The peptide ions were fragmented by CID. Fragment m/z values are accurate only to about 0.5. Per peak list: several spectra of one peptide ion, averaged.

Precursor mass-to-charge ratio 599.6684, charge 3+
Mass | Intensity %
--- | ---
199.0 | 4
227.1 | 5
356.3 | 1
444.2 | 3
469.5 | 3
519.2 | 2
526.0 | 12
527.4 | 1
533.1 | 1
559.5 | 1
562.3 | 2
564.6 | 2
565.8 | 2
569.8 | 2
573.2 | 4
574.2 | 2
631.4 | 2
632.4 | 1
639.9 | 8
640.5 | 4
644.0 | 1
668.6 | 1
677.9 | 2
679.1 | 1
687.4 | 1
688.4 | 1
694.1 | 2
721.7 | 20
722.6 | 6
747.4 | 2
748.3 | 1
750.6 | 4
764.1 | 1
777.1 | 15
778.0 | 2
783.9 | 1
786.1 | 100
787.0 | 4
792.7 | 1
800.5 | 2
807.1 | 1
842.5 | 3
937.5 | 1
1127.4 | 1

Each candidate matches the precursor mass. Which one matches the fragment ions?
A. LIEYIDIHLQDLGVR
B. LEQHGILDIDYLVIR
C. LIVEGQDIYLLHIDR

LIEYIDIHLQDLGVR, labeled A. Matched b and y ions: 16 for A, 3 for B and 4 for C.

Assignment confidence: very high, 99%
Fragment ions:
199.0 a2
227.1 b2
444.2 y4
469.5 y8^2+
526.0 y9^2+
639.9 y11^2+
721.7 y12^2+
777.1 y13-18^2+
786.1 y13^2+
937.5 y8